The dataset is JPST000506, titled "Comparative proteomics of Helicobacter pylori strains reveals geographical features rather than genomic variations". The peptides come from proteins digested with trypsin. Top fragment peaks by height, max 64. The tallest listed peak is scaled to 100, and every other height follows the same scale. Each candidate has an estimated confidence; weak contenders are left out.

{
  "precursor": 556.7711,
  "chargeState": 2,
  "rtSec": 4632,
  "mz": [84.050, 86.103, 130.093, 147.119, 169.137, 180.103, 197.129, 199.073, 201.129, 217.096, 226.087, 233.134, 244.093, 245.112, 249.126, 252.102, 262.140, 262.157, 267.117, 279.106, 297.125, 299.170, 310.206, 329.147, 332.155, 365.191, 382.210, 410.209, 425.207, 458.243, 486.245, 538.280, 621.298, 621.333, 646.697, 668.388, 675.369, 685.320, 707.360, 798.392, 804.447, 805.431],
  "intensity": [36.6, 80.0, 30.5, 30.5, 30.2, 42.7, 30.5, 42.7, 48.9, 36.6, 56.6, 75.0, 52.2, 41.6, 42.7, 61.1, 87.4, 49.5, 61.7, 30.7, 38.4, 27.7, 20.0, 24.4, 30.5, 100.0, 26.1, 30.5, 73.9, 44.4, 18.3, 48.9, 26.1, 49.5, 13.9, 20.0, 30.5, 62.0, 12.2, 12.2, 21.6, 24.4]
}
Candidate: ENAIM[+15.9949]IYDK [0.50] or ENALM[+15.9949]IYDK [0.50]
These differ only by I and L, which have the same mass.
Observed mass: 1111.528 Da
Matched peaks for the first candidate: 262.140 y2, 425.207 y3, 685.320 y5, 244.093 b2, 538.280 y4, 245.112 y2-NH3, 297.125 b3-H2O, 410.209 b4-H2O, 299.170 internal NAI, 798.392 y6